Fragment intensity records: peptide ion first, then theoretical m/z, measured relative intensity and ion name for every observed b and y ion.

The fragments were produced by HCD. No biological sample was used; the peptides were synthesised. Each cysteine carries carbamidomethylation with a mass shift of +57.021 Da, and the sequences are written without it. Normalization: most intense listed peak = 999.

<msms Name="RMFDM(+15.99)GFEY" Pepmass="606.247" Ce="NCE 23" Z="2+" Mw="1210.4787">
<peak_mz>182.081 288.149 311.124 349.143 377.654 435.217 451.188 458.192 515.710 550.244 697.280 754.301 777.276 901.370 924.344 1030.412</peak_mz>
<i>735 27 155 29 82 69 172 25 215 82 154 455 16 809 9 999</i>
<label>"y1" "b2" "y2" "b5^2" "b6^2" "b3" "b7^2" "y3" "b8^2" "b4" "b5" "b6" "y6" "b7" "y7" "b8"</label>
</msms>

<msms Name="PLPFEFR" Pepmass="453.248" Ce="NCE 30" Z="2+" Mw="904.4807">
<peak_mz>175.119 211.144 322.187 348.179 404.721 451.230 598.298 695.351 808.435</peak_mz>
<i>24 163 93 325 15 51 116 999 48</i>
<label>"y1" "b2" "y2" "y5^2" "y6^2" "y3" "y4" "y5" "y6"</label>
</msms>

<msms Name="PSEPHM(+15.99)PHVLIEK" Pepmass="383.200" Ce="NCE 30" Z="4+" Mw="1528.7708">
<peak_mz>147.113 185.092 274.627 276.155 314.135 369.729 389.239 406.222 418.255 465.200 502.324 514.735 548.246 571.277 601.392 835.504</peak_mz>
<i>999 274 191 854 205 179 778 485 191 645 679 216 177 329 305 222</i>
<label>"y1" "b2" "b5^2" "y2" "b3" "y6^2" "y3" "y10^3" "y7^2" "b8^2" "y4" "b9^2" "b5" "b10^2" "y5" "y7"</label>
</msms>

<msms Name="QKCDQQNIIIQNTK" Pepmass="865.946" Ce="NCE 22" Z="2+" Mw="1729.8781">
<peak_mz>248.160 362.203 490.262 532.218 603.346 716.430 943.557 1071.616 1128.547 1199.674 1241.631 1474.732</peak_mz>
<i>207 460 864 153 999 528 378 178 534 370 448 364</i>
<label>"y2" "y3" "y4" "b4" "y5" "y6" "y8" "y9" "b9" "y10" "b10" "y12"</label>
</msms>

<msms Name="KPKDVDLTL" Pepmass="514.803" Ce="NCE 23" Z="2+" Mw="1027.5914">
<peak_mz>132.102 226.155 233.150 342.190 346.234 354.250 398.732 449.256 450.755 461.261 469.277 560.329 568.345 683.372 796.456 803.451 897.504 900.504</peak_mz>
<i>217 62 535 11 34 16 105 999 7 8 21 8 45 109 648 49 329 138</i>
<label>"y1" "b2" "y2" "b6^2" "y3" "b3" "b7^2" "b8^2" "y8^2" "y4" "b4" "y5" "b5" "b6" "b7" "y7" "b8" "y8"</label>
</msms>

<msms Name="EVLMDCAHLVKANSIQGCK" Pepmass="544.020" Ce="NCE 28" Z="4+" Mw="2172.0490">
<peak_mz>147.113 229.118 307.143 342.202 364.165 452.247 475.926 492.223 503.261 523.590 529.269 552.795 567.612 609.337 611.292 648.987 677.867 682.009 692.340 713.385 793.401 806.383 850.914 877.420 916.434 1005.515 1104.583</peak_mz>
<i>26 75 11 6 38 14 13 61 43 11 133 36 697 60 999 468 99 6 41 76 69 41 235 47 68 14 11</i>
<label>"y1" "b2" "y2" "b3" "y3" "y12^3" "y13^3" "y4" "y9^2" "b14^3" "y14^3" "y10^2" "y15^3" "y11^2" "y16^3" "y17^3" "y12^2" "y18^3" "y6" "y13^2" "y14^2" "y7" "y15^2" "y8" "y16^2" "y9" "y10"</label>
</msms>

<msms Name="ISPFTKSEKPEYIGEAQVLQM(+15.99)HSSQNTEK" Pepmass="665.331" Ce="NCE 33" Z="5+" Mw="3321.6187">
<peak_mz>147.113 201.123 246.127 276.155 377.203 440.207 445.245 465.717 473.230 491.246 539.235 546.292 603.264 619.305 659.806 704.361 706.337 709.341 760.903 773.370 793.369 798.407 808.888 853.935 889.454 890.462 901.921 930.428 953.483 958.463 1077.463 1104.516 1205.521 1318.606</peak_mz>
<i>345 651 55 131 170 88 24 137 44 177 233 33 213 126 999 79 247 819 46 146 436 139 184 297 146 88 143 319 92 44 140 47 89 60</i>
<label>"y1" "b2" "y4^2" "y2" "y3" "y11^3" "b4" "y8^2" "y12^3" "y4" "y9^2" "b5" "y10^2" "y5" "y11^2" "b12^2" "y6" "y12^2" "b13^2" "y13^2" "y7" "b21^3" "y14^2" "b15^2" "b16^2" "b8" "y16^2" "y8" "b17^2" "y17^2" "y9" "y19^2" "y10" "y11"</label>
</msms>

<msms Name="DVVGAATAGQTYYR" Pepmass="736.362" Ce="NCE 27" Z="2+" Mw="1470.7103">
<peak_mz>175.119 215.103 314.171 338.182 371.193 429.709 442.230 480.233 501.246 513.267 515.751 551.270 579.781 602.293 614.314 629.315 685.352 730.352 742.373 787.373 858.410 870.432 959.458 971.479 1030.495 1101.532 1134.543 1158.554 1257.622</peak_mz>
<i>93 895 218 130 300 8 326 35 114 191 35 22 36 193 103 203 39 129 18 999 700 10 929 8 799 225 5 832 129</i>
<label>"y1" "b2" "b3" "y2" "b4" "y7^2" "b5" "y8^2" "y3" "b6" "y9^2" "y10^2" "y11^2" "y4" "b7" "y12^2" "b8" "y5" "b9" "y6" "y7" "b10" "y8" "b11" "y9" "y10" "b12" "y11" "y12"</label>
</msms>

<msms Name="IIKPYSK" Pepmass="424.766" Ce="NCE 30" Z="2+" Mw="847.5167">
<peak_mz>147.113 227.175 234.145 311.682 368.224 397.208 494.261 622.356 735.440</peak_mz>
<i>104 123 191 77 68 120 999 860 305</i>
<label>"y1" "b2" "y2" "y5^2" "y6^2" "y3" "y4" "y5" "y6"</label>
</msms>

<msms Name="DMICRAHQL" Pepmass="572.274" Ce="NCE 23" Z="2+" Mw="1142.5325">
<peak_mz>247.075 260.160 360.159 392.698 397.219 442.697 449.240 468.257 506.726 514.760 624.358 676.291 747.328 784.388 884.387 897.472</peak_mz>
<i>120 195 41 29 84 119 168 25 999 234 43 29 109 191 536 113</i>
<label>"b2" "y2" "b3" "y6^2" "y3" "b7^2" "y7^2" "y4" "b8^2" "y8^2" "y5" "b5" "b6" "y6" "b7" "y7"</label>
</msms>

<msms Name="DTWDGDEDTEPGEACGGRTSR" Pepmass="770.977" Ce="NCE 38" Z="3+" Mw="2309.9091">
<peak_mz>175.119 217.082 262.151 363.199 397.190 403.161 432.709 497.230 525.741 574.267 633.343 638.789 689.312 746.826 811.347 864.410 868.861 897.371 954.885 1047.925 1147.527</peak_mz>
<i>96 107 27 52 7 12 124 9 34 999 11 80 557 165 276 44 66 335 213 39 57</i>
<label>"y1" "b2" "y2" "y3" "y7^2" "b3" "y8^2" "y9^2" "y10^2" "y11^2" "y6" "y12^2" "y13^2" "y14^2" "y15^2" "y8" "y16^2" "y17^2" "y18^2" "y19^2" "y11"</label>
</msms>

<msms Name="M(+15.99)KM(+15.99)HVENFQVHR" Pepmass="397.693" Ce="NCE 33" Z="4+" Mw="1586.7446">
<peak_mz>156.593 175.119 206.127 276.138 280.620 312.178 330.154 343.690 394.675 400.712 411.246 423.173 438.212 451.697 465.233 514.767 525.231 539.305 560.232 583.297 686.373 800.416 902.386 929.459</peak_mz>
<i>143 833 83 88 34 999 56 33 66 57 908 29 24 287 63 34 85 329 74 49 114 80 23 29</i>
<label>"y2^2" "y1" "y3^2" "b2" "b4^2" "y2" "b5^2" "y5^2" "b6^2" "y6^2" "y3" "b3" "y10^3" "b7^2" "y7^2" "y8^2" "b8^2" "y4" "b4" "y9^2" "y5" "y6" "b7" "y7"</label>
</msms>

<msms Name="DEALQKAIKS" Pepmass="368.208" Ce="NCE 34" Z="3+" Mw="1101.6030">
<peak_mz>106.050 209.637 234.145 245.077 273.684 316.114 337.713 347.229 394.255 418.266 429.774 546.361 674.420</peak_mz>
<i>999 47 802 748 75 195 178 291 373 431 281 500 274</i>
<label>"y1" "y4^2" "y2" "b2" "y5^2" "b3" "y6^2" "y3" "y7^2" "y4" "y8^2" "y5" "y6"</label>
</msms>